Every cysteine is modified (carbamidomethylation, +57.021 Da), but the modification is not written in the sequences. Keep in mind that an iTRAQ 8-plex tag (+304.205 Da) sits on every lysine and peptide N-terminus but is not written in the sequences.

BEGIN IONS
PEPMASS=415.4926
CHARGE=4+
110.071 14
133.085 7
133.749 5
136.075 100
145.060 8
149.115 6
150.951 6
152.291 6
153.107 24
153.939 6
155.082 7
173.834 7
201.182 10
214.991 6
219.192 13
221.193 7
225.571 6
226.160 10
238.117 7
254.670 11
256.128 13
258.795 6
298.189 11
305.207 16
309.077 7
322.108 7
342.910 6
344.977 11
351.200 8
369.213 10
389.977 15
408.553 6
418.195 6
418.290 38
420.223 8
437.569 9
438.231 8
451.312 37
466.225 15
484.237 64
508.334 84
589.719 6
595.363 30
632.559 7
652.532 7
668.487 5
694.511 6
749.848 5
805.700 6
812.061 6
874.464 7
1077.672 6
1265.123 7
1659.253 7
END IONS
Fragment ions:
* 451.31 = y1 +K
* 226.16 = y1++
* 508.33 = y2 +G
* 254.67 = y2++
* 595.36 = y3 +S
* 298.19 = y3++
* 418.29 = b1 +L
* 145.06 = internal-SG
* 238.12 = internal-PGT-H2O
* 256.13 = internal-PGT
* 484.24 = internal-PGTID
* 136.08 = Imm-Y
* 305.21 = cleaved tag
Candidate: LPGTIDYSGK [90%]
Formula: C61[13C]14H123N17[15N]2O22; Theoretical neutral mass: 1657.9500 Da; Error: -5.3 ppm; Intensity explained: 57%; Bond coverage: 4 of 9; Observed mass: 1657.941 Da; Residues whose order the peaks leave open: P2-Y7

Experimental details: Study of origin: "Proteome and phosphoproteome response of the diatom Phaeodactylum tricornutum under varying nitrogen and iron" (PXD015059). Source species: Phaeodactylum tricornutum. Conditions of this sample: material: cells. Digestion was done with trypsin. Spectra from LTQ Orbitrap Velos.